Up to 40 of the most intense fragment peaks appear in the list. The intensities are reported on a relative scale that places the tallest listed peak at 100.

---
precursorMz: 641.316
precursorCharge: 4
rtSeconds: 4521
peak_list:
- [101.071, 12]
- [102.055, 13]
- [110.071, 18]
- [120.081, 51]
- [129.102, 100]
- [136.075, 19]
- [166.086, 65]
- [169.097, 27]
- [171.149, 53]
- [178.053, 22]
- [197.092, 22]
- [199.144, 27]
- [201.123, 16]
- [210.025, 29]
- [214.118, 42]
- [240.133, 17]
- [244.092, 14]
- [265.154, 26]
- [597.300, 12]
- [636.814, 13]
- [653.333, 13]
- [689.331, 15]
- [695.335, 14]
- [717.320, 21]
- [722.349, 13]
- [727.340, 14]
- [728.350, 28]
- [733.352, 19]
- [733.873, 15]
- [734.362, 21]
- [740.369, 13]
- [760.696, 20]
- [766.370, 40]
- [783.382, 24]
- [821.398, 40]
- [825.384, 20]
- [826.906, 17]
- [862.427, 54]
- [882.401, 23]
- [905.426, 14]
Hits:
#1 VNEEDHLRVISMEKGGN[Deamidated]MKEVF | 80%
#2 VNEEDHLRVISMEKGGNMKEVF selected as M+1 | 5%
The extra dalton could be deamidation or an isotope peak.
Protein: Creatine kinase M-type (CKM, P06732)
Taxon: Homo sapiens
Neutral mass: 2561.235 Da
Annotation (first sequence): 166.086 y1, 265.154 y2, 653.333 y5, 825.384 y7, 882.401 y8, 214.118 b2, 727.340 y13-NH3^2+, 197.092 b2-NH3, 636.814 precursor-H2O^4+, 102.055 imm(E), 110.071 imm(H), 120.081 imm(F)

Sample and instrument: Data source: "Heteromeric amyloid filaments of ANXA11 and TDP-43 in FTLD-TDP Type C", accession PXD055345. The sample was prepared from Homo sapiens. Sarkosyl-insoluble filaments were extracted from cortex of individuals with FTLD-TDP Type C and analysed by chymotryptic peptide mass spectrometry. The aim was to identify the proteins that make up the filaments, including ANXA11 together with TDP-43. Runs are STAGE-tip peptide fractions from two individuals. Conditions of this sample: material: prefrontal cortex, sarkosyl-insoluble filament extract; clinical group: FTLD-TDP type C; extract: sarkosyl-insoluble, chymotrypsin digest; fraction: 4. The proteins had been digested by chymotrypsin. MS/MS on Q Exactive Plus, fragmentation by HCD.